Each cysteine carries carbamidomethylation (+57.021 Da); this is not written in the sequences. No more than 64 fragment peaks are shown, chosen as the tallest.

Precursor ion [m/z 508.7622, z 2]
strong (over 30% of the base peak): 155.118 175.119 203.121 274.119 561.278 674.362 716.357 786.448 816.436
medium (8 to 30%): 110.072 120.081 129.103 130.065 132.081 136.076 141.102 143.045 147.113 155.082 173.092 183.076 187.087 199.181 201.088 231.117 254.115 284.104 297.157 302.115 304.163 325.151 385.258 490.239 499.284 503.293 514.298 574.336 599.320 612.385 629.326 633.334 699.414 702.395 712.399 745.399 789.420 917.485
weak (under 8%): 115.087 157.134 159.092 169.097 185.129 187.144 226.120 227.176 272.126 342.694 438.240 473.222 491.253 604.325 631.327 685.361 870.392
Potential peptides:
#1 EAAALAWER (confident, 99%)
Mods: none; Molecular formula: C45H69N13O14; Monoisotopic mass: 1015.5087 Da; Backbone bonds with an ion: 7 of 8; Observed mass: 1015.510 Da
Ion assignments: Imm-W 159.092, a2+ 173.092, y1+ 175.119, b2-H2O+ 183.076, b2+ 201.088, b3-H2O+ 254.115, b3+ 272.126, y2+ 304.163, b4-H2O+ 325.151, b5-H2O+ 438.240, y3+ 490.239, y4+ 561.278, y5+ 674.362, y6+ 745.399, y7+ 816.436
Likely also present: VMSSPNLLR, charge 2, m/z 508.78; its peaks: b2+ 231.117, y5+ 612.385, y6+ 699.414, y7+ 786.448, y8+ 917.485

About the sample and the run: Sample organism: Scophthalmus maximus. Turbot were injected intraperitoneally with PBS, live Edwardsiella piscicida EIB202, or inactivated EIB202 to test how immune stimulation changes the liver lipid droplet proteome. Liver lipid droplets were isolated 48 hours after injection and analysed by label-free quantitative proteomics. Sample details: material: liver lipid droplets; time: 48 hours post-injection; treatment: PBS injection (control). Digested with trypsin. The fragmentation method was HCD, and the measurements were made on Q Exactive HF.